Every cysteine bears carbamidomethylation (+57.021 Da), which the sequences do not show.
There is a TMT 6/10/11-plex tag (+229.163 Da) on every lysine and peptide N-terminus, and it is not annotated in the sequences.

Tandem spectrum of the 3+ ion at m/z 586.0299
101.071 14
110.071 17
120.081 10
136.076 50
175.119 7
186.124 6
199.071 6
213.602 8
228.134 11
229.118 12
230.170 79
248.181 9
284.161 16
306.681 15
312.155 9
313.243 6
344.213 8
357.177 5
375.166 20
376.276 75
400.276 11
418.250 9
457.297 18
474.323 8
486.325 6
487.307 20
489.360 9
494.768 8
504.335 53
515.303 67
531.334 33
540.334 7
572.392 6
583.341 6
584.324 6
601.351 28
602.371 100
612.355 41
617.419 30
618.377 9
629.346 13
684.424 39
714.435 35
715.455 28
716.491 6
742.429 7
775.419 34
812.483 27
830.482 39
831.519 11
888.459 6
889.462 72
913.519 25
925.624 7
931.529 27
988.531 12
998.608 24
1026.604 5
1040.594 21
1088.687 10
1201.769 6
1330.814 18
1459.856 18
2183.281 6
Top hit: NLQVQIDVLQK
Match probability: 99%
Mods: only the fixed ones
Formula: C73[13C]8H140N18[15N]2O22
Theoretical neutral mass: 1755.0660 Da
Precursor mass error: +1.1 ppm
Bonds covered: 9 of 10
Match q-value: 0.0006
Measured neutral mass: 1755.068 Da
Residues the ladder does not order: Q3-V4
What each peak is:
immonium Q 101.071
tag ion 230.170
b1 344.213
QID internal 357.177
y1 376.276
b2 457.297
y2-H2O 486.325
y2-NH3 487.307
y2 504.335
y3 617.419
b4 684.424
y4 716.491
b5 812.483
y5 831.519
b7 1040.594

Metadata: The sample was prepared from Homo sapiens. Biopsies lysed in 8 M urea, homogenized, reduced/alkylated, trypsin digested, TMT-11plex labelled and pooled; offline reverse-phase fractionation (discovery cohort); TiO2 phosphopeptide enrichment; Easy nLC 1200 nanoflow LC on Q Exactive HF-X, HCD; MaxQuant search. Experimental condition: material: esophageal biopsy; multiplexed: Barrett's esophagus, paired adjacent normal and non-Barrett's control biopsies. Proteins were digested with trypsin. Mass spectrometer: Q Exactive HF-X. Fragment m/z values are singly charged equivalents where a charge could be assigned, and as recorded otherwise.